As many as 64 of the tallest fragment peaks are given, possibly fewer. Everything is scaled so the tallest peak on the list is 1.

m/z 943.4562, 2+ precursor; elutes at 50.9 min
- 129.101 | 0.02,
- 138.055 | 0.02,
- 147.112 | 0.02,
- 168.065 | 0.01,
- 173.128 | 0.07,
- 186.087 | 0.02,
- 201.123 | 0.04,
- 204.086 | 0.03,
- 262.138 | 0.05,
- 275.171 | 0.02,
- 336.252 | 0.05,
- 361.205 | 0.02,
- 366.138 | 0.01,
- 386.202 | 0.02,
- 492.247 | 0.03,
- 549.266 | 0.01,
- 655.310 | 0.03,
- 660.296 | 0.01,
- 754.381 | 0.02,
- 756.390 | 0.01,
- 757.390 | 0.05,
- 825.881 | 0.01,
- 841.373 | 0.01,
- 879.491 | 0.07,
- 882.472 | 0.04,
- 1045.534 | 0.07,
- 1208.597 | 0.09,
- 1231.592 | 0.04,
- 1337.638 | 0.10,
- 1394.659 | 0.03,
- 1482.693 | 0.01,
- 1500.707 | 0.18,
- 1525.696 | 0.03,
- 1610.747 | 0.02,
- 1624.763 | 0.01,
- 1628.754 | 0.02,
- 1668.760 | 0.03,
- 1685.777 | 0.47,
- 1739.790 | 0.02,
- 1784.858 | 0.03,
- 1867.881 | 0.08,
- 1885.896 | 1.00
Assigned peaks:
  147.112 y1 +K
  262.138 y2 +D
  361.205 y3 +V
  492.247 y4 +M
  655.310 y5 +Y
  754.381 y6 +V
  882.472 y7 +K
  1045.534 y8 +Y
  1208.597 y9 +Y
  1337.638 y10 +E
  1500.707 y11 +Y
  1628.754 y12 +Q
  1685.777 y13 +G
  1784.858 y14 +V
  201.123 b2 +TV
  386.202 b4 +GQ
  549.266 b5 +Y
  841.373 b7 +EY
  1231.592 b10 +YKV
  1394.659 b11 +Y
  1525.696 b12 +M
  1624.763 b13 +V
  1739.790 b14 +D
  129.101 y1-H2O
  1482.693 y11-H2O
  1610.747 y12-H2O
  1668.760 y13-NH3
  660.296 b6-H2O
  173.128 a2
  1885.896 precursor
  186.087 int(GQ)
Possible sequences:
- TVGQYEYYKVYMVDK	0.99
Mods: none; Precursor mass error: +0.6 ppm; Share of listed intensity explained: 88%; Cleavages seen: 14 of 14; Species: Bos taurus

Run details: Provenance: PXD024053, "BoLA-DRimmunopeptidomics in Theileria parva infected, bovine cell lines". The sample analysed here came from Bos taurus. The peptides were analyzed without enzymatic digestion.